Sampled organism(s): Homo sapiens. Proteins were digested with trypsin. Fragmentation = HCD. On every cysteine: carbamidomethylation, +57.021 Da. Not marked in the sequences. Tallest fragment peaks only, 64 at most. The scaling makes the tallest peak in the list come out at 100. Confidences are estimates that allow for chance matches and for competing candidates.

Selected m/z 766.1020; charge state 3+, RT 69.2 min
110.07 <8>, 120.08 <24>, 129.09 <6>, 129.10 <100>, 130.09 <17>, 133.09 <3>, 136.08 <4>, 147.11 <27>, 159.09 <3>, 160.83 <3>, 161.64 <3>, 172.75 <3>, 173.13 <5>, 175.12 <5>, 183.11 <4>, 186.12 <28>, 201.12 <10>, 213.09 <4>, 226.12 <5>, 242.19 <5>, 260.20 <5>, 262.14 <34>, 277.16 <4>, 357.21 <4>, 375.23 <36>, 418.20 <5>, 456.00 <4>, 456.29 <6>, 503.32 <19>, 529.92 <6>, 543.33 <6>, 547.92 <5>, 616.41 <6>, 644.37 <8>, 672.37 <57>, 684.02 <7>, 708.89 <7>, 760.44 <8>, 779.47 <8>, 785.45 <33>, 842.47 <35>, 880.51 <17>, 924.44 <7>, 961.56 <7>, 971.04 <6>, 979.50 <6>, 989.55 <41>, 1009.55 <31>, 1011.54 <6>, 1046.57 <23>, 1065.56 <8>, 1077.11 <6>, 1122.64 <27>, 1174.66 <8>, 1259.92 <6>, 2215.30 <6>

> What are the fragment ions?
- 147.11: y(1)
- 262.14: y(2)
- 375.23: y(3)
- 503.32: y(4)
- 616.41: y(5)
- 779.47: y(6)
- 880.51: y(7)
- 1009.55: y(8)
- 1122.64: y(9)
- 456.29: b(4)
- 543.33: b(5)
- 672.37: b(6)
- 785.45: b(7)
- 842.47: b(8)
- 989.55: b(9)
- 1046.57: b(10)
- 1174.66: b(11)
- 644.37: b(12)(2+)
- 708.89: b(13)(2+)
- 961.56: b(17)(2+)
- 129.10: y(1)-18
- 130.09: y(1)-17
- 357.21: y(3)-18
- 760.44: parent-17(3+)
- 173.13: internal-SL-28
- 183.11: internal-SL-18
- 186.12: internal-GK
- 201.12: internal-SL
- 242.19: internal-KL
- 277.16: internal-YI
- 120.08: imm F
- 136.08: imm Y

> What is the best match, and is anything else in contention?
RVSLSEIGFGKLETYIKLDK
Reliability: 0.99
Other contenders: none in contention

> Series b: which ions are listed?
b4, b5, b6, b7, b8, b9, b10, b11, b12, b13 and b17.

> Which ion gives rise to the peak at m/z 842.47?
The signal at m/z 842.47 is annotated b(8): the first 8 residues (RVSLSEIG), charge 1+.

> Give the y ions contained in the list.
y1, y2, y3, y4, y5, y6, y7, y8 and y9.